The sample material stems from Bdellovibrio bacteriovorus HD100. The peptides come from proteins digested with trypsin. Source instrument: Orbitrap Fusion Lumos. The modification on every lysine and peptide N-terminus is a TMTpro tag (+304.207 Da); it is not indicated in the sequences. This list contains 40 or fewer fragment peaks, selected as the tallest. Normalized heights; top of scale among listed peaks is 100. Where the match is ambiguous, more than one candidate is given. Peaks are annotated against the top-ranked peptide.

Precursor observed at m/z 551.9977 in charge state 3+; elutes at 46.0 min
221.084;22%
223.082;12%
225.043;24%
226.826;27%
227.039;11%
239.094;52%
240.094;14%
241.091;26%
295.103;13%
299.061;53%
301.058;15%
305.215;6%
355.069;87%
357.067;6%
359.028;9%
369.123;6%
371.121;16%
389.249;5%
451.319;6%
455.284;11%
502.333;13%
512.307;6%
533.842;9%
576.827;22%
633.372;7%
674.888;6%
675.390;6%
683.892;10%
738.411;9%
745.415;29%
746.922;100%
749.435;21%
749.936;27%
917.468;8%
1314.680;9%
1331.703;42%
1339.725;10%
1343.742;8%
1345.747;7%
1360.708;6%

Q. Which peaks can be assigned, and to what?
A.
* 305.22 = cleaved tag
* 389.25 = y3
* 455.28 = b3++
* 502.33 = y4
* 512.31 = b4++
* 576.83 = b5++
* 633.37 = b6++
* 674.89 = b7-H2O++
* 675.39 = b7-H2O++ isotope
* 683.89 = b7++
* 745.42 = y6
* 917.47 = y8

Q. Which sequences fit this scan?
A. KGDNEITIR (secure)